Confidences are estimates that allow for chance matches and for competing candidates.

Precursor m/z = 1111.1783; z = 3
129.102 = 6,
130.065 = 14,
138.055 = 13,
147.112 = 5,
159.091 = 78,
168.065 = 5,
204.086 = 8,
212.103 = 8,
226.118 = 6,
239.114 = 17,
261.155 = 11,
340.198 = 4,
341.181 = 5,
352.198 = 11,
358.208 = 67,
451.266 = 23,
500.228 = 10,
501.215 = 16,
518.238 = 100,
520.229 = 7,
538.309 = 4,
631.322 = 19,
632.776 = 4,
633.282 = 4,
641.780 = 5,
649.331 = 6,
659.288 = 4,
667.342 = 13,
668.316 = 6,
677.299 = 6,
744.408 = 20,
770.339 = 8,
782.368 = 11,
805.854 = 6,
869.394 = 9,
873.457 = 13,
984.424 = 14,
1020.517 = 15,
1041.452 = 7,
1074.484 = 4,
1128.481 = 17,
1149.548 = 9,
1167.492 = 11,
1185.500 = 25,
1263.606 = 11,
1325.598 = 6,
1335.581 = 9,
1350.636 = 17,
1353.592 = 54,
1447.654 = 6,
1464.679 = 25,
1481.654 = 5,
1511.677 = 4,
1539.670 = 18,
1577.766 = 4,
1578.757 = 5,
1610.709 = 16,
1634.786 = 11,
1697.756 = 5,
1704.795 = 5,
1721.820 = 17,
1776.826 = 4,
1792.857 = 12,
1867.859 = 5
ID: HTIVSEN[Deamidated]SDGSGPAWASGLNSNEFELIC[Carbamidomethyl]PNK
Est. probability: 99%
Calculated mass: 3330.5099 Da
Precursor error: +1.0 ppm
Intensity explained: 92%
Bonds covered: 28 of 30
Fragment annotation:
y1+	147.112
y2+	261.155
y3+	358.208
y4+	518.238
y5+	631.322
y6+	744.408
y7+	873.457
y8+	1020.517
y9+	1149.548
y10+	1263.606
y11+	1350.636
y12+	1464.679
y13+	1577.766
y14+	1634.786
y15+	1721.820
y16+	1792.857
b2+	239.114
b3+	352.198
b4+	451.266
b6+	667.342
b7+	782.368
b8+	869.394
b9+	984.424
b10+	1041.452
b11+	1128.481
b12+	1185.500
b13++	641.780
b14+	1353.592
b14++	677.299
b15+	1539.670
b15++	770.339
b16+	1610.709
b16++	805.854
b17+	1697.756
b19+	1867.859
y1-H2O+	129.102
y3-H2O+	340.198
y3-NH3+	341.181
y4-H2O+	500.228
y4-NH3+	501.215
y12-NH3+	1447.654
y15-NH3+	1704.795
y28-H2O++	1481.654
b6-H2O+	649.331
b12-H2O+	1167.492
b13-H2O++	632.776
b14-H2O+	1335.581
a14+	1325.598
a15+	1511.677
int(PN)	212.103
int(GPA)	226.118
imm. W	159.091
b13-H2O++ isotope	633.282
y13+ isotope	1578.757

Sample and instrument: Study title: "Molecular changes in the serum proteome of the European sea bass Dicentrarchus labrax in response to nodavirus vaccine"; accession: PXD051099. Species of origin: Dicentrarchus labrax. Digest: trypsin. Recorded on Orbitrap Exploris 480.